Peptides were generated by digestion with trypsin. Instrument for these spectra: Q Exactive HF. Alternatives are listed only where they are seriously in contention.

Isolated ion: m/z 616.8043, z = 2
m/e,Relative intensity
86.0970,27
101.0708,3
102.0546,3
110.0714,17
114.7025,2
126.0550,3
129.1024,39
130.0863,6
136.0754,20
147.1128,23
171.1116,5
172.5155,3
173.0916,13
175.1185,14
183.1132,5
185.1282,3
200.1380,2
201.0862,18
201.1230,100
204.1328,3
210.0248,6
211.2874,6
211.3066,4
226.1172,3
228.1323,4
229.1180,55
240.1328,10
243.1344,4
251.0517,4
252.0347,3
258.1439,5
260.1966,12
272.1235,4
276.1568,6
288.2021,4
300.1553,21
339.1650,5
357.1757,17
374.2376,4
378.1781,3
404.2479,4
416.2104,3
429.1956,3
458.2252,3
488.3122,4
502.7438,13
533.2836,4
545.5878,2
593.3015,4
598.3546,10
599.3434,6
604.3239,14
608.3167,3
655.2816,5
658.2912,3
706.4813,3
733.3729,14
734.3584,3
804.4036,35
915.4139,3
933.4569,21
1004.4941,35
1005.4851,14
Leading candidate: DLAEAEAEKEK
P(correct): 99%
Alternatives: n/a
Calculated mass: 1231.5932 Da | Precursor error: +0.7 ppm | Matched intensity: 67% | Cleavages seen: 9 of 10 | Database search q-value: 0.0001
Peaks accounted for: y1 147.11 | y2 276.16 | y3 404.25 | y4 533.28 | y5 604.32 | y6 733.37 | y7 804.40 | y8 933.46 | y9 1004.49 | y9++ 502.74 | b2 229.12 | b3 300.16 | b4 429.20 | y1-H2O 129.10 | y1-NH3 130.09 | y2-H2O 258.14 | y8-H2O++ 458.23 | a2 201.12 | AE-CO internal 173.09 | LA internal 185.13 | AE internal 201.09 | AEA internal 272.12 | imm L/I 86.10 | imm E 102.05